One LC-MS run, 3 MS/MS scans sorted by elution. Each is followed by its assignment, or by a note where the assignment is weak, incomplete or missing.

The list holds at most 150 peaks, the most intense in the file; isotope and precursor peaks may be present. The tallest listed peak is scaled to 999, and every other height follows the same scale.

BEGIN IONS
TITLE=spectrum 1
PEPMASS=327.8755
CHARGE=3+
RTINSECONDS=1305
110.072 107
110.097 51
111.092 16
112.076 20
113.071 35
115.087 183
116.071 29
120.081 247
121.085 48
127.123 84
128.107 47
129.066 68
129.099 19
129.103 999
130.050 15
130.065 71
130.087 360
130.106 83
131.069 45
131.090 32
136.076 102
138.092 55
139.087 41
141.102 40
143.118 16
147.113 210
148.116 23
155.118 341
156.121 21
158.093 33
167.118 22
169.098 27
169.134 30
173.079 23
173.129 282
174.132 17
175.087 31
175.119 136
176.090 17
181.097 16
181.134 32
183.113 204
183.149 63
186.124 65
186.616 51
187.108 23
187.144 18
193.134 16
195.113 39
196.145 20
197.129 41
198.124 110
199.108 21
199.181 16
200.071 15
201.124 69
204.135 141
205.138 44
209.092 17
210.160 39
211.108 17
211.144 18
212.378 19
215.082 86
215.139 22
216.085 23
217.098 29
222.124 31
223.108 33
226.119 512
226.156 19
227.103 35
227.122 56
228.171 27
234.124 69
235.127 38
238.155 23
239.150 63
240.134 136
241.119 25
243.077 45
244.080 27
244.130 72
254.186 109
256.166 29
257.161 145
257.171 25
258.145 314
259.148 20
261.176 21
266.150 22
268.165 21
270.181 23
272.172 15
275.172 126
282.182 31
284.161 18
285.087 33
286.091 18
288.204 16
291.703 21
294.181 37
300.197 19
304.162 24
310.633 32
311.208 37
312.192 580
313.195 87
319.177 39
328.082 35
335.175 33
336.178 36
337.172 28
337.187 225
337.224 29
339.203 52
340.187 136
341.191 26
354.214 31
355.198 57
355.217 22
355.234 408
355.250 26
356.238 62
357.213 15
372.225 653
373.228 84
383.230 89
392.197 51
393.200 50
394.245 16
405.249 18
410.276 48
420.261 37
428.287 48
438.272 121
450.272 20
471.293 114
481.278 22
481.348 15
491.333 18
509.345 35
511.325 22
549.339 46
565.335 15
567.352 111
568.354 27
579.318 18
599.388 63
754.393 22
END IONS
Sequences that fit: {"TVT[Dehydrated]VKVPQK": "uncertain, 45%", "T[Dehydrated]VTVKVPQK": "uncertain, 45%"}
Taxon: Mus musculus
Fragment ions for the leading candidate: 147.113 y1, 275.172 y2, 138.092 y2++, 372.225 y3, 186.616 y3++, 471.293 y4, 599.388 y5, 300.197 y5++, 201.124 b2, 284.161 b3, 383.230 b4, 511.325 b5, 256.166 b5++, 129.103 y1-H2O, 130.087 y1-NH3, 257.161 y2-H2O, 258.145 y2-NH3, 354.214 y3-H2O, 355.198 y3-NH3, 183.113 b2-H2O, 266.150 b3-H2O, 173.129 a2, 355.234 a4, 282.182 VT[Dehydrated]V internal, 311.208 T[Dehydrated]VK internal, 410.276 VT[Dehydrated]VK internal, 131.090 y1-NH3 isotope, 148.116 y1 isotope, 174.132 a2 isotope, 259.148 y2-NH3 isotope, 356.238 a4 isotope, 373.228 y3 isotope

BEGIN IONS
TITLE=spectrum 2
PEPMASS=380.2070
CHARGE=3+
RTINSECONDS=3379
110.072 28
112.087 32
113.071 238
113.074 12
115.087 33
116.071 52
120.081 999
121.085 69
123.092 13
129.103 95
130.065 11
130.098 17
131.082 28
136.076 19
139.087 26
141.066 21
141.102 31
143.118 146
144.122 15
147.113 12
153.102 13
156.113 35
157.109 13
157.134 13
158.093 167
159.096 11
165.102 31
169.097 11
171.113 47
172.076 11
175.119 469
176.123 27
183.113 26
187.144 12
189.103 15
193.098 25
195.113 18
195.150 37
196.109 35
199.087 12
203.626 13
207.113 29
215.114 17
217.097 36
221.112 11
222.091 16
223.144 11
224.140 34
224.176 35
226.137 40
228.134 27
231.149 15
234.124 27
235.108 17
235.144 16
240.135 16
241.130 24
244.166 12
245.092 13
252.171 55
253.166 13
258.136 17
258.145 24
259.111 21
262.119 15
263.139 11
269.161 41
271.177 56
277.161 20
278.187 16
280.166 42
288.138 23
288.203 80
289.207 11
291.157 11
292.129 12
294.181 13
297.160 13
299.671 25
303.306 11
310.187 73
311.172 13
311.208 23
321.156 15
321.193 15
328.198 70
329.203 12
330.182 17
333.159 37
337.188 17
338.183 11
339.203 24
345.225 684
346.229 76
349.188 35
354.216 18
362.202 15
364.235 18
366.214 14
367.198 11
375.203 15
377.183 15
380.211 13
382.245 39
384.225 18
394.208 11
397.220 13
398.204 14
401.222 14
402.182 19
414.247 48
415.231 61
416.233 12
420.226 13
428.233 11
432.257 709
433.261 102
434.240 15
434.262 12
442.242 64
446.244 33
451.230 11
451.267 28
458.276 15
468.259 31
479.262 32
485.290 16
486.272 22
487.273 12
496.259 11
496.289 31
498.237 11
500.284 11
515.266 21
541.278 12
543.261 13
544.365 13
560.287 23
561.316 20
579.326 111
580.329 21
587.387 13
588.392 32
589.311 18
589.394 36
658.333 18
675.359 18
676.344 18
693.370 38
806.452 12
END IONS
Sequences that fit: {"M[Oxidation]K[Carbamidomethyl]LNFSGLR": "favoured, 65%", "[Carbamidomethyl]-M[Oxidation]KLNFSGLR": "outside chance, 20%"}
Taxon: Mus musculus
Fragment ions for the leading candidate: 175.119 y1, 288.203 y2, 345.225 y3, 432.257 y4, 579.326 y5, 693.370 y6, 806.452 y7, 496.289 y8++, 333.159 b2, 446.244 b3, 560.287 b4, 157.109 y1-H2O, 158.093 y1-NH3, 271.177 y2-NH3, 328.198 y3-NH3, 414.247 y4-H2O, 415.231 y4-NH3, 561.316 y5-H2O, 675.359 y6-H2O, 676.344 y6-NH3, 338.183 y6-H2O++, 269.161 b2-CH4SO, 382.245 b3-CH4SO, 428.233 b3-H2O, 215.114 b3-NH3++, 543.261 b4-NH3, 143.118 GL-CO internal, 171.113 GL internal, 207.113 FS-CO internal, 217.097 FS-H2O internal, 228.134 LN internal, 234.124 NF-CO internal, 235.108 FS internal, 240.135 SGL-H2O internal, 258.145 SGL internal, 262.119 NF internal, 292.129 FSG internal, 375.203 LNF internal, 112.087 immonium R-NH3, 120.081 immonium F, 121.085 immonium F isotope, 144.122 GL-CO internal isotope, 159.096 y1-NH3 isotope, 176.123 y1 isotope, 289.207 y2 isotope, 329.203 y3-NH3 isotope, 346.229 y3 isotope, 416.233 y4-NH3 isotope, 433.261 y4 isotope, 434.262 y4 2nd isotope, 580.329 y5 isotope

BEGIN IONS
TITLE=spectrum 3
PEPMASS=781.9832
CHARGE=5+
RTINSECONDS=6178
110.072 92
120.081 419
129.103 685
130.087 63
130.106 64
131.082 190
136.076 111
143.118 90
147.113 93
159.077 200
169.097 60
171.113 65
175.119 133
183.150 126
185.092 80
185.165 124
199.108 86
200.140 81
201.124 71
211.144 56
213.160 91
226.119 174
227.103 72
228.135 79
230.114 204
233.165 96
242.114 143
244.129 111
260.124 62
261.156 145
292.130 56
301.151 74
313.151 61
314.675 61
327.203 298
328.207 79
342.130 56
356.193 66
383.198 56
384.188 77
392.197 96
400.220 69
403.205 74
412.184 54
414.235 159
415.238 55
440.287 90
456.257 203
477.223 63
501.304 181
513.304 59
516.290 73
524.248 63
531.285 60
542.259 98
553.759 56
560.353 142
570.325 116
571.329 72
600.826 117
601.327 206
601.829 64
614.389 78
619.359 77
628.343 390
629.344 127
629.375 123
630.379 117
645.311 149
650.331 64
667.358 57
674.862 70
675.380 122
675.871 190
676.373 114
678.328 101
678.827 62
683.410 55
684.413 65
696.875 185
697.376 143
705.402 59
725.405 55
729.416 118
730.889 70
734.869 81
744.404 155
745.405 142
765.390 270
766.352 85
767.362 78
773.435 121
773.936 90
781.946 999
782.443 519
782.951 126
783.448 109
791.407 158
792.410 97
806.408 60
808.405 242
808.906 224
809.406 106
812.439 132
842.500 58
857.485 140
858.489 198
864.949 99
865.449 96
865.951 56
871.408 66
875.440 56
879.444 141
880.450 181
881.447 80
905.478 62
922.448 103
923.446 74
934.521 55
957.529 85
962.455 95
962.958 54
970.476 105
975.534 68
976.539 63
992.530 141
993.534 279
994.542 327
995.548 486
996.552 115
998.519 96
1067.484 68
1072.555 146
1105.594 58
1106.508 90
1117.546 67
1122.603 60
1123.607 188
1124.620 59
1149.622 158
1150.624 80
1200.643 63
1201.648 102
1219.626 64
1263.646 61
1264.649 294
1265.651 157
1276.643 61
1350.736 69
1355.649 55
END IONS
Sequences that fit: {"SAAATSAVPAPNHQPEVFC[Carbamidomethyl]NQIFINNEWHDAVSRK": "probable, 90%"}
Mass error: +2.4 ppm | Taxon: Mus musculus
Fragment ions: 147.113 y1, 560.353 y5, 675.380 y6, 812.439 y7, 998.519 y8, 1355.649 y11, 678.328 y11++, 734.869 y12++, 808.405 y13++, 864.949 y14++, 159.077 b2, 230.114 b3, 301.151 b4, 129.103 y1-H2O, 130.087 y1-NH3, 384.188 b5-H2O, 542.259 b7-H2O, 879.444 b18-H2O++, 131.082 a2, 110.072 immonium H, 120.081 immonium F, 130.106 y1-H2O isotope, 678.827 y11++ isotope, 808.906 y13++ isotope, 809.406 y13++ 2nd isotope, 865.449 y14++ isotope, 865.951 y14++ 2nd isotope

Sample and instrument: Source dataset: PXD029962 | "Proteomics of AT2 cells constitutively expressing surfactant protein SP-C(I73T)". The origin of the sample is Mus musculus. Sample conditions: strain: C57BL/6J; material: isolated lung alveolar type 2 cells; genotype: wild type (WT/CreERT). Proteins were subjected to digestion with trypsin. Fragmentation by HCD; spectra measured on Q Exactive HF.